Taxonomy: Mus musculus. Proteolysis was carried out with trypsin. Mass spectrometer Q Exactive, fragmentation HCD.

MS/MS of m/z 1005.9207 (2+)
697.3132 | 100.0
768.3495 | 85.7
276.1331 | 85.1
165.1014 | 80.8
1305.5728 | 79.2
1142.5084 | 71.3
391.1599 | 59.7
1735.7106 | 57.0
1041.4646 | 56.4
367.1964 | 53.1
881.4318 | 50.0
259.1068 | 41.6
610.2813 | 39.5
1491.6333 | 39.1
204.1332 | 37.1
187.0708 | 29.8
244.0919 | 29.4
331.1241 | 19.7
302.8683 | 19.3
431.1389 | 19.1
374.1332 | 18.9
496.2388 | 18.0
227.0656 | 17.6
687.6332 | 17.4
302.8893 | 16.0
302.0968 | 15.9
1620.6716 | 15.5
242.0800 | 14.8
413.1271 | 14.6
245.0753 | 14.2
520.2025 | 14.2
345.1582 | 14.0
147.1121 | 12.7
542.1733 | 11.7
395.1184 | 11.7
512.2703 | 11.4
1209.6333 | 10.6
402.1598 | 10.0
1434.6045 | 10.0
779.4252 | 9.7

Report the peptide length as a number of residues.
Length: 17 residues.

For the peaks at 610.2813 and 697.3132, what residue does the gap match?
Measured gap 87.0319 versus residue mass 87.0320: a match to serine (S).

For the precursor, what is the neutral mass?
Computed: 2009.827 Da. Method: (m/z − 1.00728) × 2.

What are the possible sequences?
FQDEGEYTC(cam)LASNEYGK
Assignment confidence: confident, 99%

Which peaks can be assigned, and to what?
147.1121 (y1), 204.1332 (y2), 367.1964 (y3), 496.2388 (y4), 610.2813 (y5), 697.3132 (y6), 768.3495 (y7), 881.4318 (y8), 1041.4646 (y9), 1142.5084 (y10), 1305.5728 (y11), 1434.6045 (y12), 1491.6333 (y13), 1620.6716 (y14), 1735.7106 (y15), 276.1331 (b2), 391.1599 (b3), 520.2025 (b4), 259.1068 (b2-NH3), 374.1332 (b3-NH3), 187.0708 (int EG), 227.0656 (int DE-H2O), 244.0919 (int QD), 245.0753 (int DE), 302.0968 (int DEG), 331.1241 (int SNE), 345.1582 (int C(cam)LA), 402.1598 (int ASNE), 431.1389 (int DEGE)

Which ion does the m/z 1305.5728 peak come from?
It is y11 at m/z 1305.5728: the last 11 residues (YTCLASNEYGK), charge 1+.

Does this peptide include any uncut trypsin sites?
None were missed.